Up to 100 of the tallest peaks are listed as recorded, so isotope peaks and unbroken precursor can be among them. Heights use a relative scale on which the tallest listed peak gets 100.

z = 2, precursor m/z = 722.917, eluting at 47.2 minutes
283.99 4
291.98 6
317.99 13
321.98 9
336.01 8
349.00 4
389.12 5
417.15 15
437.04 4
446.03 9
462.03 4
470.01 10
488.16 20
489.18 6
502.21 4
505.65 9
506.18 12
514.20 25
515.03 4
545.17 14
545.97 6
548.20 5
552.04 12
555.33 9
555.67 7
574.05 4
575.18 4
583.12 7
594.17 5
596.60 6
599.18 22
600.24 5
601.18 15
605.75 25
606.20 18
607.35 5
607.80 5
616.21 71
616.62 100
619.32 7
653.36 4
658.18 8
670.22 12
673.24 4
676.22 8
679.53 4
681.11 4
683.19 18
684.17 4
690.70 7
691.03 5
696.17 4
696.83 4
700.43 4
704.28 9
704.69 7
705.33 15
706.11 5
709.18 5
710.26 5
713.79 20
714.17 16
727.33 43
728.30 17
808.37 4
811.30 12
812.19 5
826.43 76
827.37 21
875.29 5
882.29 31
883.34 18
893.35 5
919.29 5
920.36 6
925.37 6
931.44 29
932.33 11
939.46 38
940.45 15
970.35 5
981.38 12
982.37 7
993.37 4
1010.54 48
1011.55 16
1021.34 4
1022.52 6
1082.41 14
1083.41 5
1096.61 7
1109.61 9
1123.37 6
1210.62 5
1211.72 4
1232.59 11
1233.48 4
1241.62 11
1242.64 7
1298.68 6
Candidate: SFTVAIVGRPNVGK - 99%
Elemental formula: C65H109N19O18 | Monoisotopic mass: 1443.8198 Da
Fragment assignments: 317.99 [b3-H2O] | 336.01 [b3] | 417.15 [y4 or b4-H2O] | 488.16 [b5-H2O] | 506.18 [b5] | 514.20 [y5] | 515.03 [y5 iso1] | 555.33 [y11^2+] | 601.18 [b6-H2O] | 605.75 [y12^2+] | 619.32 [b6] | 653.36 [y6-NH3] | 670.22 [y6] | 713.79 [parent-H2O^2+] | 727.33 [y7] | 728.30 [y7 iso1] | 808.37 [y8-H2O] | 826.43 [y8] | 827.37 [y8 iso1] | 931.44 [b9] | 932.33 [b9 iso1] | 939.46 [y9] | 940.45 [y9 iso1] | 1010.54 [y10] | 1011.55 [y10 iso1] | 1109.61 [y11] | 1210.62 [y12] | 1241.62 [b12] | 1242.64 [b12 iso1] | 1298.68 [b13]

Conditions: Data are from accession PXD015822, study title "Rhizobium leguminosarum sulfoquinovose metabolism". This one is from Rhizobium cf. leguminosarum. Sample conditions: material: whole cell lysate; treatment: sulfoquinovose. For digestion, trypsin was used. How were the spectra acquired? On LTQ Orbitrap Elite, using CID. Fragments were measured at unit resolution, so match them within 0.5 m/z.